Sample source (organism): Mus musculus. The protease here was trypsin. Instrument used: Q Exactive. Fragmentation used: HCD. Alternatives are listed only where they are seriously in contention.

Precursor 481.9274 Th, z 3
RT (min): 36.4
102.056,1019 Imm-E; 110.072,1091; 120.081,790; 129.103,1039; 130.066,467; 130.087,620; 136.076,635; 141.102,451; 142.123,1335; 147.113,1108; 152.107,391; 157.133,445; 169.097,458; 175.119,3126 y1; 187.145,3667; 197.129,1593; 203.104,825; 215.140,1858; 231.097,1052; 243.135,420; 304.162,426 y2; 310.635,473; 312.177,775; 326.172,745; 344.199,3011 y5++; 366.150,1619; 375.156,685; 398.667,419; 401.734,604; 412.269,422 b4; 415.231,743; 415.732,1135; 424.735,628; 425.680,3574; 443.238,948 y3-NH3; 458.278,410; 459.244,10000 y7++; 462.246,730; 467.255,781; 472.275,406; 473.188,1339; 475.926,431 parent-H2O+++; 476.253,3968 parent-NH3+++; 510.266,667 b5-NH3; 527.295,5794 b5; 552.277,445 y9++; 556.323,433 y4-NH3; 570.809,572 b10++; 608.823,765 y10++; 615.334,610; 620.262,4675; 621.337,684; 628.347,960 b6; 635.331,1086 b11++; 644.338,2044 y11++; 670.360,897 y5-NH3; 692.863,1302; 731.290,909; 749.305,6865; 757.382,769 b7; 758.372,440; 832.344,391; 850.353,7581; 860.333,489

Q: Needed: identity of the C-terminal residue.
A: R (arginine).

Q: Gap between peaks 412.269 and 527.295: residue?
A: The match is aspartate (D): gap 115.026, residue mass 115.027.

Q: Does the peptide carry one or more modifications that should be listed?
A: Yes. Mods: deamidation on Q11.

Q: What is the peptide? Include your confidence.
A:
1. RALADTENLRQ(deam)R [99%]